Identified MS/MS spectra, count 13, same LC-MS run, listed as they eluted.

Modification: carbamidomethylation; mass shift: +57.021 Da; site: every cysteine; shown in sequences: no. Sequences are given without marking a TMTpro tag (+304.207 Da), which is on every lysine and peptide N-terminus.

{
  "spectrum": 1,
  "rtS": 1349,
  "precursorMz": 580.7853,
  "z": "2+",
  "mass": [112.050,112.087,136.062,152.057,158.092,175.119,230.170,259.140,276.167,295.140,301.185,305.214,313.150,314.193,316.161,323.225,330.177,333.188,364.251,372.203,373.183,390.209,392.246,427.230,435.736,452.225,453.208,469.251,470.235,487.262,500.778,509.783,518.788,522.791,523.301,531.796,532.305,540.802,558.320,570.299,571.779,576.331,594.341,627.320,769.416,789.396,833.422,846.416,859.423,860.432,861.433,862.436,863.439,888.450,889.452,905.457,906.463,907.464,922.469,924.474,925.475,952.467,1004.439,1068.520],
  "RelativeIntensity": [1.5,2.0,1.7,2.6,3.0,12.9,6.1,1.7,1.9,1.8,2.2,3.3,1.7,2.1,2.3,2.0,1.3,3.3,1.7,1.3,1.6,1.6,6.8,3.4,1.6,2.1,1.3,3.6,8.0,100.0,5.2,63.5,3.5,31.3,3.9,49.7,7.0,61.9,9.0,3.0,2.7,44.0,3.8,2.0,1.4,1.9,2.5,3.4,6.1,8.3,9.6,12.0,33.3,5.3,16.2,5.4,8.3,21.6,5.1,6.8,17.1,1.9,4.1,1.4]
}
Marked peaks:
mz,ion
175.12,y1 +R
276.17,y2 +T
333.19,y3 +G
390.21,y4 +G
487.26,y5 +P
392.25,b1 +S
158.09,y1-NH3
259.14,y2-NH3
316.16,y3-NH3
373.18,y4-NH3
469.25,y5-H2O
470.24,y5-NH3
570.30,y6-H3PO4
576.33,b3-H3PO4
364.25,a1
531.80,prec-H3PO4^2
571.78,prec-H2O^2
313.15,PGGT internal
112.09,immonium R-NH3
305.21,whole tag
Possible peptides:
- STT[+79.9663]PGGTR (confidence 0.90)
- ST[+79.9663]TPGGTR (confidence 0.05)
The site of the modification is ambiguous.
PTMs: phosphorylation on T3; Theoretical neutral mass: 1159.5559 Da; Cleavage: one end was not made by the enzyme

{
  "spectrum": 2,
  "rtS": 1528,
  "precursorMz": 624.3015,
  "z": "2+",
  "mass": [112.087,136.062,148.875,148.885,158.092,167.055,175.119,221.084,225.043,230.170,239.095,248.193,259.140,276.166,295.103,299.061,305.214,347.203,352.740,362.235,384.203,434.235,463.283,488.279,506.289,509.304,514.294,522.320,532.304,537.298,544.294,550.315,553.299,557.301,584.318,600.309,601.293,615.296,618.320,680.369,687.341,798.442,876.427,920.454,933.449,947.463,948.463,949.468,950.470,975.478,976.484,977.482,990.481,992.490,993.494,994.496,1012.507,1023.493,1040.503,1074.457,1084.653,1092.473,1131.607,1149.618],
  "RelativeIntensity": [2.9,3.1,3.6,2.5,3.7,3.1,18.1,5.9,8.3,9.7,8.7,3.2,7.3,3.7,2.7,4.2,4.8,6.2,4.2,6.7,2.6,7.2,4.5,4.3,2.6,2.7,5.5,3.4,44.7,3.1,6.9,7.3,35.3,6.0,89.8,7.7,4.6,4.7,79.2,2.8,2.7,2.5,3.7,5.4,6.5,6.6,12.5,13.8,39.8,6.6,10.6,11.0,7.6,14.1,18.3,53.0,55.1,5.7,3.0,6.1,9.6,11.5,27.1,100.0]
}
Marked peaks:
mz,ion
175.12,y1 +R
276.17,y2 +T
347.20,y3 +A
434.24,y4 +S
618.32,y6 +PS
362.24,b1 +G
463.28,b2 +T
158.09,y1-NH3
259.14,y2-NH3
600.31,y6-H2O
601.29,y6-NH3
687.34,y7-H3PO4
532.30,b3-H3PO4
615.30,prec-H2O^2
112.09,immonium R-NH3
305.21,whole tag
Possible peptides:
- GTS[+79.9663]PSSATR (confidence 0.99)
PTMs: phosphorylation on S3; Theoretical neutral mass: 1246.5879 Da

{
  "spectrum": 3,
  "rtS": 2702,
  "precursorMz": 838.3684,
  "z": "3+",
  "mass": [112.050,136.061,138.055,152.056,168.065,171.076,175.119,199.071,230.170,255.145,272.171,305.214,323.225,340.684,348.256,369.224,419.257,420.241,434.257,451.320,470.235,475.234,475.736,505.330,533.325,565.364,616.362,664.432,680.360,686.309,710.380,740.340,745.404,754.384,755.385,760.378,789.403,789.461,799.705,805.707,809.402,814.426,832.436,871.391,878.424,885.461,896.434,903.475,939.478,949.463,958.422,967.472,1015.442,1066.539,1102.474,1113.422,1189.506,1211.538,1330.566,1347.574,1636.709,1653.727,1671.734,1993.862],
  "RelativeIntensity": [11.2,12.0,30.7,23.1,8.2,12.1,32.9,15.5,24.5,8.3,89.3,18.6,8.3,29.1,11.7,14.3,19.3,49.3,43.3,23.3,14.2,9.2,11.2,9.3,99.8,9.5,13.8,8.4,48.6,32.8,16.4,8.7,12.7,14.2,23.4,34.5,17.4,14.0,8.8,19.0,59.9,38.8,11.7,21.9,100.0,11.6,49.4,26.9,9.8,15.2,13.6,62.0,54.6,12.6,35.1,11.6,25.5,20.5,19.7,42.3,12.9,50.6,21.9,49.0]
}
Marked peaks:
mz,ion
175.12,y1 +R
272.17,y2 +P
1113.42,y10
434.26,b1 +E
533.33,b2 +V
680.36,b3 +M[+15.9949]
809.40,b4 +E
896.43,b5 +S
967.47,b6 +A
1066.54,b7 +V
255.15,y2-NH3
470.24,y4-H3PO4
686.31,y6-H3PO4
871.39,y8-H3PO4
958.42,y9-H3PO4
1015.44,y10-H3PO4
1102.47,y11-H3PO4
1189.51,y12-H3PO4
1347.57,y14-H3PO4
616.36,b3-CH4SO
745.40,b4-CH4SO
832.44,b5-CH4SO
878.42,b5-H2O
903.48,b6-CH4SO
949.46,b6-H2O
505.33,a2
939.48,a6
305.21,whole tag
Possible peptides:
- EVM[+15.9949]ESAVGTSSGSGQSEES[+79.9663]PR selected as M+2 (confidence 0.98)
PTMs: oxidation on M3 and phosphorylation on S19; Theoretical neutral mass: 2510.0804 Da

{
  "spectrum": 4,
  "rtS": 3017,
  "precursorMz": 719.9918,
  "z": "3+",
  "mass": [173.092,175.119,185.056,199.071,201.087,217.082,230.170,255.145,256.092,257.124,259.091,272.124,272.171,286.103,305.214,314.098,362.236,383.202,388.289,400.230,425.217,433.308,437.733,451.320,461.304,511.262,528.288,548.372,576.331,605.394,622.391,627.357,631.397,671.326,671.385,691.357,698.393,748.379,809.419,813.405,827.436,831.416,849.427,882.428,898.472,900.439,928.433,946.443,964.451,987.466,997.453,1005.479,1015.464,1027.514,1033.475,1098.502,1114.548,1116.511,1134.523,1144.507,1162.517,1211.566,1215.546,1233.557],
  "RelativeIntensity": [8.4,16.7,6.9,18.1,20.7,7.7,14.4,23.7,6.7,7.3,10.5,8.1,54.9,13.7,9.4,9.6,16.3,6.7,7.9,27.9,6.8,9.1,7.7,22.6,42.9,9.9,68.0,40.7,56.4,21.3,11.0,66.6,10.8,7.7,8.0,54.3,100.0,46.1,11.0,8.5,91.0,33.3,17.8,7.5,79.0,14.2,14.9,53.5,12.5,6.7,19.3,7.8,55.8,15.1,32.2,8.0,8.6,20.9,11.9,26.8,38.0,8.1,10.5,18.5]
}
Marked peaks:
mz,ion
175.12,y1 +R
272.17,y2 +P
400.23,y3 +Q
528.29,y4 +Q
627.36,y5 +V
698.39,y6 +A
827.44,y7 +E
898.47,y8 +A
1027.51,y9 +E
362.24,b1 +G
461.30,b2 +V
576.33,b3 +D
691.36,b4 +D
748.38,b5 +G
849.43,b6 +T
964.45,b7 +D
255.15,y2-NH3
383.20,y3-NH3
511.26,y4-NH3
809.42,y7-H2O
1211.57,y11-H3PO4
831.42,b6-H2O
946.44,b7-H2O
1033.48,b8-H3PO4
1162.52,b9-H3PO4
1233.56,b10-H3PO4
433.31,a2
173.09,EA-CO internal
199.07,TD-H2O internal
201.09,EA internal
217.08,TD internal
257.12,QQ internal
272.12,AEA internal
305.21,whole tag
Possible peptides:
- GVDDGTDS[+79.9663]EAEAVQQPR (confidence 0.99)
PTMs: phosphorylation on S8; Theoretical neutral mass: 2156.9548 Da; Cleavage: one end was not made by the enzyme

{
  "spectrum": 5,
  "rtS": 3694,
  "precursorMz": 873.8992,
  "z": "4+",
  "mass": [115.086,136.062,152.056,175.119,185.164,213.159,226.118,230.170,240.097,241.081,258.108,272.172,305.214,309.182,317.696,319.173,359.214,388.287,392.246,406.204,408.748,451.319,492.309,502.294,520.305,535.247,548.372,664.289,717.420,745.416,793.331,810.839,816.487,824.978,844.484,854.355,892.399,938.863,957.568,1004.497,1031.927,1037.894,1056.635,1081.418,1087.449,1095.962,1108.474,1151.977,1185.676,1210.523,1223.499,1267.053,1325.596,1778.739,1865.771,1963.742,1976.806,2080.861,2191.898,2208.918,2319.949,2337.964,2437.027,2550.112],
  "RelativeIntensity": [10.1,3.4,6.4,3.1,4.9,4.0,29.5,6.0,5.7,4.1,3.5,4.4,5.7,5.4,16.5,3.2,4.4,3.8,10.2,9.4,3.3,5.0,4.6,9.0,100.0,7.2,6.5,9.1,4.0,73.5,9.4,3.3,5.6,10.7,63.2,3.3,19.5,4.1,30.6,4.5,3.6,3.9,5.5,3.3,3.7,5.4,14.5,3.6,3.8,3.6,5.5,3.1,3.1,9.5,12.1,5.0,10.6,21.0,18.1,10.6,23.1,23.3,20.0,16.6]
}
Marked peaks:
mz,ion
175.12,y1 +R
319.17,y3 +SG
406.20,y4 +S
535.25,y5 +E
664.29,y6 +E
793.33,y7 +E
892.40,y8 +V
1108.47,y10 +TD
1223.50,y11 +D
938.86,y17^2
1963.74,y18 +S
392.25,b1 +S
520.31,b2 +Q
745.42,b4 +PQ
844.48,b5 +V
957.57,b6 +L
1056.64,b7 +V
1185.68,b8 +E
810.84,y15-H3PO4^2
854.36,y16-H3PO4^2
1778.74,y17-H3PO4
1865.77,y18-H3PO4
1037.89,y19-NH3^2
2080.86,y20-H3PO4
1081.42,y20-NH3^2
2208.92,y21-H3PO4
2337.96,y22-H3PO4
2437.03,y23-H3PO4
2550.11,y24-H3PO4
502.29,b2-H2O
492.31,a2
717.42,a4
816.49,a5
185.16,VL-CO internal
213.16,VL internal
226.12,QP internal
240.10,EQ-H2O internal
258.11,EQ internal
305.21,whole tag
Possible peptides:
- SQPQVLVEQSQSASGRDS[+79.9663]DTDVEEESSGR selected as M+1 (confidence 0.85)
- SQPQVLVEQSQSAS[+79.9663]GRDSDTDVEEESSGR selected as M+1 (confidence 0.10)
The site of the modification is ambiguous.
PTMs: phosphorylation on S18; Theoretical neutral mass: 3490.5658 Da

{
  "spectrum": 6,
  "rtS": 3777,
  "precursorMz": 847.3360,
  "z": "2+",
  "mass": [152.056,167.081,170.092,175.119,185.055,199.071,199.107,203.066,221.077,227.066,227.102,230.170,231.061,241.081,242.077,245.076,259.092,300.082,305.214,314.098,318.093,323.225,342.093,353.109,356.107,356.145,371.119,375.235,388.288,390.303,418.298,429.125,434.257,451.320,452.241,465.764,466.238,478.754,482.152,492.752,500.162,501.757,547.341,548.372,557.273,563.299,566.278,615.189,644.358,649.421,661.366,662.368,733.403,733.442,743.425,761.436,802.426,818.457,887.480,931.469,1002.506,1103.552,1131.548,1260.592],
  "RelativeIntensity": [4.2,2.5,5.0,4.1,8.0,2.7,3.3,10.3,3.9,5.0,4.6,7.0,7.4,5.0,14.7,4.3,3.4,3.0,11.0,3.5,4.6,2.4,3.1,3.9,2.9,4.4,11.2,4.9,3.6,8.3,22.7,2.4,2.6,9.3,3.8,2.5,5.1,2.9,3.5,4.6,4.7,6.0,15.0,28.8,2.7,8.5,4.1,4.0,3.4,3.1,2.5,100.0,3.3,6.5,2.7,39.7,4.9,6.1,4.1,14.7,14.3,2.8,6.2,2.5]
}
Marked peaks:
mz,ion
221.08,y2 +DS
418.30,b1 +I
547.34,b2 +E
662.37,b3 +D
761.44,b4 +V
818.46,b5 +G
203.07,y2-H2O
318.09,y3-H2O
644.36,b3-H2O
743.43,b4-H2O
887.48,b6-H3PO4
1002.51,b7-H3PO4
1131.55,b8-H3PO4
1260.59,b9-H3PO4
390.30,a1
733.44,a4
227.07,ED-H2O internal
231.06,DD internal
241.08,EE-H2O internal
245.08,ED internal
259.09,EE internal
305.21,whole tag
Possible peptides:
- IEDVGS[+79.9663]DEEDDS (confidence 0.99)
PTMs: phosphorylation on S6; Theoretical neutral mass: 1692.6576 Da; Cleavage: one end was not made by the enzyme

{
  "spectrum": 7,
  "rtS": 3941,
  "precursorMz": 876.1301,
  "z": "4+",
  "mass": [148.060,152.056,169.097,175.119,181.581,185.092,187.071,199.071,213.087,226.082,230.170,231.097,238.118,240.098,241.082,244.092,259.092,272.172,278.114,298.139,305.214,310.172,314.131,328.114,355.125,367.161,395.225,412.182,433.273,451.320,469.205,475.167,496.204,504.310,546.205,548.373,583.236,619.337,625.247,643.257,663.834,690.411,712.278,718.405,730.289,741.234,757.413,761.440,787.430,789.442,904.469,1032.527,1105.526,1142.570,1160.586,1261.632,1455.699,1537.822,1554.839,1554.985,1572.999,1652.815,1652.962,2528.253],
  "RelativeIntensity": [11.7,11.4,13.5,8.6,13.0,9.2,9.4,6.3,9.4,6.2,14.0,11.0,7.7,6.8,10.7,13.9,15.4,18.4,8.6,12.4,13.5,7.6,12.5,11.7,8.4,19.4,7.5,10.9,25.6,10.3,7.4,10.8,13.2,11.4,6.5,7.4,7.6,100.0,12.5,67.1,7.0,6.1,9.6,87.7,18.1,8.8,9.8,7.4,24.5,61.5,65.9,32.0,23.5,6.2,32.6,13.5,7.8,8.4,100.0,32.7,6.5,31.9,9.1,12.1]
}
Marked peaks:
mz,ion
148.06,y1 +E
741.23,y6
433.27,b1 +Q
504.31,b2 +A
619.34,b3 +D
718.41,b4 +V
789.44,b5 +A
904.47,b6 +D
1032.53,b7 +Q
1160.59,b8 +Q
1261.63,b9 +T
259.09,y2-H2O
475.17,y4-H3PO4
546.21,y5-H3PO4
643.26,y6-H3PO4
730.29,y7-H3PO4
1142.57,b8-H2O
690.41,a4
169.10,PA internal
185.09,SP internal
187.07,AD internal
213.09,TE-H2O internal
231.10,TE internal
244.09,DQ internal
298.14,PAE internal
412.18,PAEN internal
469.21,PAENG internal
305.21,whole tag
Possible peptides:
- QADVADQQTTELPAENGETENQSPAS[+79.9663]EEE (confidence 0.99)
PTMs: phosphorylation on S26; Theoretical neutral mass: 3500.4913 Da; Cleavage: one end was not made by the enzyme

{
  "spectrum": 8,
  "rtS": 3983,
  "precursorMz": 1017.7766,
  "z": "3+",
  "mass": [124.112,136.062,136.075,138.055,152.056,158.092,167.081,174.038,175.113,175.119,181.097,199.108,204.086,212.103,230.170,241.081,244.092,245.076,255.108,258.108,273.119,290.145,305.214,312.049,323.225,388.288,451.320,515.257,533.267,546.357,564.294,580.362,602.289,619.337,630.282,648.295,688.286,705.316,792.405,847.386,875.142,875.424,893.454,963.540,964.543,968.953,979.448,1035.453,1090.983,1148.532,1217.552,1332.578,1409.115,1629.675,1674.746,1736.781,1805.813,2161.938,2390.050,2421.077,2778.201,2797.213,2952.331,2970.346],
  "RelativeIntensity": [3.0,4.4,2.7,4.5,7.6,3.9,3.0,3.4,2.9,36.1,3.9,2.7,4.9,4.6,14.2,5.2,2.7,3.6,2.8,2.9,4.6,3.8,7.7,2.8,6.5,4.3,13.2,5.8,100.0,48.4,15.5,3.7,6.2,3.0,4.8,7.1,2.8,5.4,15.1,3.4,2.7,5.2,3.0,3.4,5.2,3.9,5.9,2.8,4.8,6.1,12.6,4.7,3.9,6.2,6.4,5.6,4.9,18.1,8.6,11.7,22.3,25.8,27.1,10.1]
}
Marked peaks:
mz,ion
175.12,y1 +R
290.15,y2 +D
564.29,b3 +GSD
792.41,b5 +LD
893.45,b6 +T
1736.78,b13
968.95,b15^2 +SL
158.09,y1-NH3
273.12,y2-NH3
515.26,y5-H3PO4
630.28,y6-H3PO4
1217.55,y12-H3PO4
1332.58,y13-H3PO4
1674.75,y16-H3PO4
2161.94,y20-H3PO4
2390.05,y22-H3PO4
1805.81,b14-H2O
2421.08,b20-H2O
305.21,whole tag
Possible peptides:
- GSDLDTQEEGERDSLCGLGN[+0.9840]GS[+79.9663]VDR (confidence 0.90)
PTMs: deamidation on N20 and phosphorylation on S22; Theoretical neutral mass: 3050.3097 Da

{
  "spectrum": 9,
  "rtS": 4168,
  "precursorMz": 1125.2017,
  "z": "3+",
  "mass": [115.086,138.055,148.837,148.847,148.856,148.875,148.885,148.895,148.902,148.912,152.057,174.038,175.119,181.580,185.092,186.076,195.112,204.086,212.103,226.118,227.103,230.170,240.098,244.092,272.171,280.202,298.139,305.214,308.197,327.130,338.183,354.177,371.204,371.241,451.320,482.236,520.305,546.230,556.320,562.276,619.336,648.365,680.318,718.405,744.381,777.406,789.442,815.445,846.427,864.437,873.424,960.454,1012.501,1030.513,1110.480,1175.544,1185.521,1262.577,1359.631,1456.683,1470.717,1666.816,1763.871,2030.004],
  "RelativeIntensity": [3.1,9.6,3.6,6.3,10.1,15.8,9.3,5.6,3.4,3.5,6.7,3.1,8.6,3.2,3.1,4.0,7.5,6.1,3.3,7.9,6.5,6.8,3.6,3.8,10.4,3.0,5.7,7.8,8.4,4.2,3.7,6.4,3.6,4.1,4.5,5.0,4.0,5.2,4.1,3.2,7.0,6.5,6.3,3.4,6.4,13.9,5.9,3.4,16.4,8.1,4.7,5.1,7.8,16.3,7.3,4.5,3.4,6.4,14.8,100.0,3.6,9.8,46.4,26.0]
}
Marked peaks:
mz,ion
175.12,y1 +R
272.17,y2 +P
371.24,y3 +V
556.32,y5 +GQ
744.38,y7 +GM
873.42,y8 +E
960.45,y9 +S
1175.54,y11 +SQ
1262.58,y12 +S
1359.63,y13 +P
680.32,y13^2
1456.68,y14 +P
1666.82,y16 +PL
1763.87,y17 +P
520.31,b2 +SQ
648.37,b3 +Q
777.41,b4 +E
864.44,b5 +S
846.43,b5-H2O
1030.51,b7-H3PO4
1110.48,b7-H2O
185.09,SP internal
195.11,PP internal
226.12,PQ internal
308.20,PPL internal
354.18,PQQ internal
482.24,PQQQ internal
305.21,whole tag
Possible peptides:
- SQQESPS[+79.9663]PQQQPPLPPSSQSEGMGQVPR selected as M+1 (confidence 0.85)
- SQQES[+79.9663]PSPQQQPPLPPSSQSEGMGQVPR selected as M+1 (confidence 0.15)
The site of the modification is ambiguous.
PTMs: phosphorylation on S7; Theoretical neutral mass: 3371.5778 Da

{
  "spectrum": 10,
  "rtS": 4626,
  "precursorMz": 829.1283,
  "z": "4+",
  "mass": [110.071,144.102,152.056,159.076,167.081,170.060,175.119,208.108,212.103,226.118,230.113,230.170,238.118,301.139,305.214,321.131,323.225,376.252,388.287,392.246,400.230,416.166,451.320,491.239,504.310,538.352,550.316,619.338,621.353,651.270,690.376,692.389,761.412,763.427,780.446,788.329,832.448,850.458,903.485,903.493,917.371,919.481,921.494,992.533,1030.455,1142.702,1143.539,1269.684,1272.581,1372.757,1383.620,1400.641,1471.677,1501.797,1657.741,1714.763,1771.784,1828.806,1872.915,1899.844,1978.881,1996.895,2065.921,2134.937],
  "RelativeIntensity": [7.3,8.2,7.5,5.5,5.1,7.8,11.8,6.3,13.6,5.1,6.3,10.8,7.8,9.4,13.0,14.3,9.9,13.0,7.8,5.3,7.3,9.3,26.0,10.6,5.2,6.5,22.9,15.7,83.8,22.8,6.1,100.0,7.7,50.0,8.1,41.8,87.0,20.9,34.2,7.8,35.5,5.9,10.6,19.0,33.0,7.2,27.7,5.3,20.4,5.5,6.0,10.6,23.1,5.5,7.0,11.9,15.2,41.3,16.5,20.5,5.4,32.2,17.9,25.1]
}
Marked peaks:
mz,ion
175.12,y1 +R
491.24,y4 +GVC
651.27,y5 +C
788.33,y6 +H
917.37,y7 +E
1030.46,y8 +L
1143.54,y9 +L
1272.58,y10 +E
1400.64,y11 +Q
1471.68,y12 +A
1657.74,y14 +GE
1714.76,y15 +G
1771.78,y16 +G
1828.81,y17 +G
1899.84,y18 +A
1996.90,y19 +P
392.25,b1 +S
550.32,b3 +SA
621.35,b4 +A
692.39,b5 +A
763.43,b6 +A
850.46,b7 +S
921.49,b8 +A
992.53,b9 +A
1383.62,y11-NH3
1978.88,y19-H2O
2065.92,y20-H3PO4
832.45,b7-H2O
903.49,b8-H2O
159.08,SA internal
212.10,SAA-H2O internal
226.12,PAG internal
230.11,SAA internal
110.07,immonium H
305.21,whole tag
Possible peptides:
- SSAAAASAAASS[+79.9663]PAGGGGEAQELLEHCGVCR (confidence 0.85)
- SSAAAASAAAS[+79.9663]SPAGGGGEAQELLEHCGVCR (confidence 0.15)
The site of the modification is ambiguous.
PTMs: phosphorylation on S12; Theoretical neutral mass: 3312.4825 Da; Cleavage: one end was not made by the enzyme

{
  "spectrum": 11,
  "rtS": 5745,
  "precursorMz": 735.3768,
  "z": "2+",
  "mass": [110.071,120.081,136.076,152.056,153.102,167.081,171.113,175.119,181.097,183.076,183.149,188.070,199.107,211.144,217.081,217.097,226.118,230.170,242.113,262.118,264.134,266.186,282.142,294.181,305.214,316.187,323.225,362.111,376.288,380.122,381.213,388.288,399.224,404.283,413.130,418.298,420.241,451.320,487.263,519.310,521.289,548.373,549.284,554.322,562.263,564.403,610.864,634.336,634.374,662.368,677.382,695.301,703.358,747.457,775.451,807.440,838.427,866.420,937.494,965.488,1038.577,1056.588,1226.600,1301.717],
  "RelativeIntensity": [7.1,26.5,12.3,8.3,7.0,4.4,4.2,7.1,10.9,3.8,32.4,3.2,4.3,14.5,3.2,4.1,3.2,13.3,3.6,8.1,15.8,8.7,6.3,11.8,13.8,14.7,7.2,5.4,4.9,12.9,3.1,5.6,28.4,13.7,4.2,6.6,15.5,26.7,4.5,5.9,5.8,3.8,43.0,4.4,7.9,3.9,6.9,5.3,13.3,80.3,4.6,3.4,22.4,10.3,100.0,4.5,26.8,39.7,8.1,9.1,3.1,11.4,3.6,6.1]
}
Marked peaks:
mz,ion
316.19,y3 +PIS
695.30,y6 +PTT[+79.9663]
420.24,b1 +D
549.28,b2 +E
662.37,b3 +I
775.45,b4 +L
399.22,y4-H3PO4
1056.59,b7-H3PO4
521.29,a2
634.37,a3
747.46,a4
362.11,PTT[+79.9663]-H2O internal
380.12,PTT[+79.9663] internal
305.21,whole tag
Possible peptides:
- DEILPTT[+79.9663]PIS (confidence 0.95)
PTMs: phosphorylation on T7; Theoretical neutral mass: 1468.7387 Da; Cleavage: one end was not made by the enzyme

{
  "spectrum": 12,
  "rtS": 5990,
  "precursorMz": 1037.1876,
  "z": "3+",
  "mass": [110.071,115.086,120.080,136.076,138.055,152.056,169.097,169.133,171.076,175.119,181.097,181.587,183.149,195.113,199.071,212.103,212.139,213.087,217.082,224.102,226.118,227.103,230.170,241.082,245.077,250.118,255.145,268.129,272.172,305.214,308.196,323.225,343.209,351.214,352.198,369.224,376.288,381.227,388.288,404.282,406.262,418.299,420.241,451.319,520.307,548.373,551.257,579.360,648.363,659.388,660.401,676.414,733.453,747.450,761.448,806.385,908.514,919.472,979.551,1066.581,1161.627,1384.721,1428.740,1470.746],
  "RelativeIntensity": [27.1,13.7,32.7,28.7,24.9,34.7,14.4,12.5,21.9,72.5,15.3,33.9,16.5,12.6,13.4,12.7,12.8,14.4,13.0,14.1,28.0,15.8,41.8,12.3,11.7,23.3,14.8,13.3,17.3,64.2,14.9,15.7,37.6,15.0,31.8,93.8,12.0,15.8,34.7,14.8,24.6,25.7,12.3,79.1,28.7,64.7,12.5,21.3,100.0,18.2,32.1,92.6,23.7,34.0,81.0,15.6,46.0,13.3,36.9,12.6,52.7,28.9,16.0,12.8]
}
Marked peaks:
mz,ion
175.12,y1 +R
272.17,y2 +P
369.22,y3 +P
579.36,y5 +PL
676.41,y6 +P
747.45,y7 +A
1161.63,y11
406.26,b1 +T
520.31,b2 +N
648.36,b3 +Q
761.45,b4 +I
908.51,b5 +F
979.55,b6 +A
1066.58,b7 +S
1470.75,b11
255.15,y2-NH3
351.21,y3-H2O
352.20,y3-NH3
659.39,y6-NH3
1428.74,y14-H3PO4
733.45,a4
169.10,AP internal
195.11,PP internal
199.07,TD-H2O internal
217.08,TD internal
308.20,PPL internal
120.08,immonium F
305.21,whole tag
Possible peptides:
- TNQIFASTSTDLPTS[+79.9663]PTSEAPPLPPR (confidence 0.85)
- TNQIFASTSTDLPT[+79.9663]SPTSEAPPLPPR (confidence 0.10)
The site of the modification is ambiguous.
PTMs: phosphorylation on S15; Theoretical neutral mass: 3108.5341 Da; Cleavage: one end was not made by the enzyme

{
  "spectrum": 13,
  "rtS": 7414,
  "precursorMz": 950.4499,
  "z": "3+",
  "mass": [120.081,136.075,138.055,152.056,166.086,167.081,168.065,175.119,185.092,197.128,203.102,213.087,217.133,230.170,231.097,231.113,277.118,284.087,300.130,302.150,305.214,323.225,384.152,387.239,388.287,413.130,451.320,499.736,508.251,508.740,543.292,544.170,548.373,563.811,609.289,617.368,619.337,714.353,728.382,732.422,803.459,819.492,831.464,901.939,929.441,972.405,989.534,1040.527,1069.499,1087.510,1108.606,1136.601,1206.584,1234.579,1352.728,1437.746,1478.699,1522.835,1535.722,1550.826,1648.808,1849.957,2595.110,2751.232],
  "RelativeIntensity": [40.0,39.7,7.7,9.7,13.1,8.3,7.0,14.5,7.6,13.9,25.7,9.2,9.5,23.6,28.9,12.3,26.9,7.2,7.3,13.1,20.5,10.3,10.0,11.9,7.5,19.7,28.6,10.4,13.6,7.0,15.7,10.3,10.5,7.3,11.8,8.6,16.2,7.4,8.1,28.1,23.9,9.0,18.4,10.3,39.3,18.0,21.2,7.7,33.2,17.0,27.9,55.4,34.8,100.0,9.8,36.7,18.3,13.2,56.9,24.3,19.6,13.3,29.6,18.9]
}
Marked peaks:
mz,ion
166.09,y1 +F
929.44,b5
508.74,b6^2 +S
1087.51,b7 +A
1234.58,b8 +F
1478.70,b10 +PF
1535.72,b11 +G
1648.81,b12 +L
277.12,y2-H2O
617.37,b3-H3PO4
831.46,b5-H3PO4
499.74,b6-H2O^2
989.53,b7-H3PO4
1069.50,b7-H2O
1136.60,b8-H3PO4
1437.75,b11-H3PO4
1550.83,b12-H3PO4
1849.96,b15-H3PO4
1040.53,b17-H3PO4^2
1206.58,a8
203.10,TE-CO internal
213.09,TE-H2O internal
231.10,TE internal
300.13,QGN internal
302.15,PFG internal
543.29,PFGLQ internal
120.08,immonium F
136.08,immonium Y
305.21,whole tag
Possible peptides:
- SRS[+79.9663]VDSAFPFGLQGNTEYLTEF (confidence 0.95)
PTMs: phosphorylation on S3; Theoretical neutral mass: 2848.3281 Da; Cleavage: one end was not made by the enzyme

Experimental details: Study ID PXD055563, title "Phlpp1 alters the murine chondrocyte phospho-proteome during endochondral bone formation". Sample organism: Mus musculus. Experimental condition: material: chondrocytes; extract: phosphopeptide enriched (Fe-NTA); fraction: 09. Cleaved with trypsin. What were the spectra measured on? Orbitrap Fusion Lumos.